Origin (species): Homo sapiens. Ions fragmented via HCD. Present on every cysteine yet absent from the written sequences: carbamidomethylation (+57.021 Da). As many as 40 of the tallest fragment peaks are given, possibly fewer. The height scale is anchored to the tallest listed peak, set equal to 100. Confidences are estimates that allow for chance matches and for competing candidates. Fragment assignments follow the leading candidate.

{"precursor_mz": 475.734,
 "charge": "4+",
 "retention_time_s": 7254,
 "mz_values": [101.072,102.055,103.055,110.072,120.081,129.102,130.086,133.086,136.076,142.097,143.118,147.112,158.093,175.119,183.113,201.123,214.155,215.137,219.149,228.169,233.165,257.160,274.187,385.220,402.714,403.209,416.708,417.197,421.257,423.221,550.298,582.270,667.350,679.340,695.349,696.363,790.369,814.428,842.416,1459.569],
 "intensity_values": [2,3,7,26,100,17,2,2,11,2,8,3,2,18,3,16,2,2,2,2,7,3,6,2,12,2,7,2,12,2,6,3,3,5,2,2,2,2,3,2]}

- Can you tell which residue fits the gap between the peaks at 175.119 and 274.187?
  The two peaks differ by 99.068; this matches valine (V), residue mass 99.068.

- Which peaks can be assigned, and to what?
  * 175.119 = y1 +R
* 274.187 = y2 +V
* 421.257 = y3 +F
* 550.298 = y4 +E
* 679.340 = y5 +E
* 695.349 = b5
* 842.416 = b6 +F
* 158.093 = y1-NH3
* 257.160 = y2-NH3
* 790.369 = y6-NH3
* 233.165 = a2
* 814.428 = a6
* 385.220 = LDR internal
* 582.270 = DRYF internal
* 101.072 = imm(Q)
* 102.055 = imm(E)
* 110.072 = imm(H)
* 120.081 = imm(F)
* 136.076 = imm(Y)

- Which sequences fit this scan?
  - FLDRYFHNQEEFVR - 99%

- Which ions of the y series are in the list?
  y1, y2, y3, y4 and y5.

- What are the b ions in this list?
  b5 and b6.

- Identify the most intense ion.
  You are looking at imm(F) at m/z 120.081, which corresponds to the immonium ion of phenylalanine.